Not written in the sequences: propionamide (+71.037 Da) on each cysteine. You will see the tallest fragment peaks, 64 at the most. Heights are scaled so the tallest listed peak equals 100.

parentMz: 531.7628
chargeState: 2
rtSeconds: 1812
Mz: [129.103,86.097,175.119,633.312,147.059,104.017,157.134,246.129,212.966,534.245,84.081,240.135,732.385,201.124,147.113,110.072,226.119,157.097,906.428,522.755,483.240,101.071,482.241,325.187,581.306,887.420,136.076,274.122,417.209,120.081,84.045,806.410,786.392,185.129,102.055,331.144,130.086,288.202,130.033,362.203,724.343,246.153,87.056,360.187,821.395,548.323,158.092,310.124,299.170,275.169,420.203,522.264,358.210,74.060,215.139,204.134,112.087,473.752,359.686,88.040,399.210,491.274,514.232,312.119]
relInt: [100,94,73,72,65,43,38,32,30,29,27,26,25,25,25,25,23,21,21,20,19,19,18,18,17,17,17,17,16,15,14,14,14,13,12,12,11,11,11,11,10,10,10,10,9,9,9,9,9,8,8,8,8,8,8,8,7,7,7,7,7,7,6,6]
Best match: GVCVVNCAR - 0.99
Modifications: only the fixed ones
Elemental formula: C42H75N15O13S2
Monoisotopic mass: 1061.5110 Da
Bonds covered: 7 of 8
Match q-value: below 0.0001
Protein match: D-3-phosphoglycerate dehydrogenase (PHGDH, Q5EAD2)
Location: 228-236
Order not shown by the fragments: G1-V2
Explained peaks:
a2	129.103
y1	175.119
y5	633.312
y4	534.245
y6	732.385
b2	157.097
y7	906.428
precursor-H2O++	522.755
b3	331.144
y2	246.153
N immonium	87.056
y1-NH3	158.092
y3	420.203
R-NH3 immonium	112.087

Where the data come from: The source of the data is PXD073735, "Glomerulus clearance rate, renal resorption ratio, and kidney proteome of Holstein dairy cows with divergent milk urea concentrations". Derived from Bos taurus. The digest was prepared with trypsin. MS/MS acquired on Q Exactive HF.